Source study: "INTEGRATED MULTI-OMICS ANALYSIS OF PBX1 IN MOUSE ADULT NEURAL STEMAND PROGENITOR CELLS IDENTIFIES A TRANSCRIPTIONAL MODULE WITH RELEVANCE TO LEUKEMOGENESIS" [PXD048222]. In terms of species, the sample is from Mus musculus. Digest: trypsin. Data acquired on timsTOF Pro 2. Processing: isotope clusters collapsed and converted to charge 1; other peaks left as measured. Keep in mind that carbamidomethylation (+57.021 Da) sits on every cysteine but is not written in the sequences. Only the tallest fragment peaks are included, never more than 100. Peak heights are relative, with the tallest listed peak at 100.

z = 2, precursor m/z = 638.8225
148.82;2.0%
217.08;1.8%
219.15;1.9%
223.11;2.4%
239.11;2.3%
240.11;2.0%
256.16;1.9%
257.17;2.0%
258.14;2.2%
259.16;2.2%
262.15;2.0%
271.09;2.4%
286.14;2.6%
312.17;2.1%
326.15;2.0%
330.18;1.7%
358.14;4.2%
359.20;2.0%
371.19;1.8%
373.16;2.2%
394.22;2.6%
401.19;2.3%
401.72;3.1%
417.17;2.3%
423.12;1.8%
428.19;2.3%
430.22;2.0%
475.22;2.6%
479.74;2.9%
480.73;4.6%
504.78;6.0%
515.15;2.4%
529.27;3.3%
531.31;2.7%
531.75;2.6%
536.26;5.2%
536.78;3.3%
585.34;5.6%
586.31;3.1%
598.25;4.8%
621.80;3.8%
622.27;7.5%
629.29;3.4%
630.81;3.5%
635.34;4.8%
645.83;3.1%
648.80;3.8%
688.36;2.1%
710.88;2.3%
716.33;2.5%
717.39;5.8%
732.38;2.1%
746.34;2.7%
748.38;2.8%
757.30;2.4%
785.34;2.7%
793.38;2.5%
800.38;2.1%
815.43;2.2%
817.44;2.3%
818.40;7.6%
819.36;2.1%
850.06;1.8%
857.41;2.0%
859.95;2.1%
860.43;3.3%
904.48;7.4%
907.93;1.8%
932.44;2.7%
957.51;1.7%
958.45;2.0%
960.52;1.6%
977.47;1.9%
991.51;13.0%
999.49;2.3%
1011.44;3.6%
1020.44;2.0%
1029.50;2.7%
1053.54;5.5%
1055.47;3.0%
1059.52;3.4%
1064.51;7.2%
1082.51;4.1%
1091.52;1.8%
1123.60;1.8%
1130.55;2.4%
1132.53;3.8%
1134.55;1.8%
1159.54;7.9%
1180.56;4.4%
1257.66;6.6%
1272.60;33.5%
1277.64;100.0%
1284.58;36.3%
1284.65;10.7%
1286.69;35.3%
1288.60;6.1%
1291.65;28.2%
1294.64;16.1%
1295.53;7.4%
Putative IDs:
1. ADVSSTGQGVIDK, probability 90%
Formula: C52H89N15O22
Precursor error: -0.2 ppm
Share of listed intensity explained: 8%
Bonds covered: 6 of 12
From protein: Nuclear receptor coactivator 3 (Ncoa3, O09000)
Organism: Mus musculus
Observed mass: 1275.630 Da
Residues whose order the peaks leave open: A1-V3, T6-G7, G9-D12
Fragment matches: 286.14: b3 | 330.18: y6++ | 373.16: b4 | 531.31: y5 | 536.78: y11-H2O++ | 746.34: b8 | 785.34: b9-H2O | 817.44: y8 | 904.48: y9 | 991.51: y10 | 1130.55: b12